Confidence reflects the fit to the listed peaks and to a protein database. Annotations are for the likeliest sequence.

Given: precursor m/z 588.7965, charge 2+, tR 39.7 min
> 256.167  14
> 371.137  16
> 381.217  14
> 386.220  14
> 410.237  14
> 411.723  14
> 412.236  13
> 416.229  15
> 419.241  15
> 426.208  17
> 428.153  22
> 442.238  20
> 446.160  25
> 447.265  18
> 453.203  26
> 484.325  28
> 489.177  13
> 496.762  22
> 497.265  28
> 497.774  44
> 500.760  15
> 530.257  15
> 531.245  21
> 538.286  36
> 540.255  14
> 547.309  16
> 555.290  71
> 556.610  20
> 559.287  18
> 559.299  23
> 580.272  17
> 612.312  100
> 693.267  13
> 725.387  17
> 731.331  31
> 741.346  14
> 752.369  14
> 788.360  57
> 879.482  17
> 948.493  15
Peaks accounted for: [(484.33, "y4"), (693.27, "b6"), (489.18, "b5-H2O"), (580.27, "p-NH3++")]
Plausible peptides:
1. TSGM[Oxidation]NWPVLR [uncertain, 60%]
2. anything else [uncertain, 40%]

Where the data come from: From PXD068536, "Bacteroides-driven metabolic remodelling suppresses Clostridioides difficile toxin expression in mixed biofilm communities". Species of origin: Phocaeicola dorei CL02T00C15. Recorded for this sample: strain: CL02T00C15; medium: SAB+ broth. Proteolysis: trypsin. For these measurements the instrument was timsTOF Pro.